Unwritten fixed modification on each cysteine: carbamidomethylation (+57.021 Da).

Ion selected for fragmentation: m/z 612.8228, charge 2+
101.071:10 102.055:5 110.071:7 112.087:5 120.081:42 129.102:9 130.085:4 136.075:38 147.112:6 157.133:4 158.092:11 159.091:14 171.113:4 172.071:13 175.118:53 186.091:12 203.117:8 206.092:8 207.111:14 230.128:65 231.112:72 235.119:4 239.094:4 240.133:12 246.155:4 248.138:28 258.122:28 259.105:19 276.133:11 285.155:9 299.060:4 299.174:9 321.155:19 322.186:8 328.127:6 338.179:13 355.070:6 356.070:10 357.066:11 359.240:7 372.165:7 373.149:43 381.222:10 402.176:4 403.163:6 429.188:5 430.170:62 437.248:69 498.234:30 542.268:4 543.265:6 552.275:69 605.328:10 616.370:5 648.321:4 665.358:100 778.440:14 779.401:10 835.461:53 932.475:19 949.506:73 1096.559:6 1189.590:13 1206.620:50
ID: unknown

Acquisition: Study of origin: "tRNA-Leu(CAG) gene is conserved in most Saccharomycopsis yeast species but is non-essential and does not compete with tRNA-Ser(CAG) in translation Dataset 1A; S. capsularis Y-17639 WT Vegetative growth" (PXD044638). Material from Saccharomycopsis capsularis was analysed. Cells scraped from plates, lysed and digested with LysC/trypsin using Preomics iST kit, with or without iST column fractionation; C18 nanoLC (60 or 180 min gradient) on Q Exactive, data-dependent top-12 HCD. Conditions of this sample: strain: NRRL Y-17639; genotype: wild type; material: cells; medium: YPD agar; time: vegetative growth, 3 days. Proteolytic enzyme: trypsin. Mass spectrometer: Q Exactive. Charge deconvolution was applied to those fragments whose charge was readable.